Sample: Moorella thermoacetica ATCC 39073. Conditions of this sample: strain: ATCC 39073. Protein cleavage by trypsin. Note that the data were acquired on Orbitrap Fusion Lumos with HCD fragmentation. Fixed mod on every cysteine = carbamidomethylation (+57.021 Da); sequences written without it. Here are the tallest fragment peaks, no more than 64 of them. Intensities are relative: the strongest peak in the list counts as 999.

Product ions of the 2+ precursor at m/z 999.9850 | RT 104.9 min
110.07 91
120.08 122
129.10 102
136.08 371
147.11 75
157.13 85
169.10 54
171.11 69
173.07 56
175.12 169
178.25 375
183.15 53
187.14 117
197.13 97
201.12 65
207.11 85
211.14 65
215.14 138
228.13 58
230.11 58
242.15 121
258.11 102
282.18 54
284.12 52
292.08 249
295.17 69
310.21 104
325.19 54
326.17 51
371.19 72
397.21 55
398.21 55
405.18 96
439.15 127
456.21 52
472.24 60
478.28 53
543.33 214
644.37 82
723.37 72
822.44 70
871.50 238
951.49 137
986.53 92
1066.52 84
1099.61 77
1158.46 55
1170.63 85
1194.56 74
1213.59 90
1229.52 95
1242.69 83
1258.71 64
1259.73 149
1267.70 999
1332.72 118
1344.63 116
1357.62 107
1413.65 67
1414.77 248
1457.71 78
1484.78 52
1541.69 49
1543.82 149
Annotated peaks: 175.12: y1; 478.28: y4; 951.49: y9; 1066.52: y10; 1213.59: y11; 1344.63: y12; 1457.71: y13; 157.13: a2; 120.08: imm(F)
Proposed sequence: ALNNELMFDGSSIEGFVR, probability 90%
Modified residues: none; Elemental formula: C87H135N23O29S; Precursor mass error: +1.9 ppm; Intensity explained: 12%; Backbone bonds with an ion: 7 of 17; Precursor neutral mass: 1997.955 Da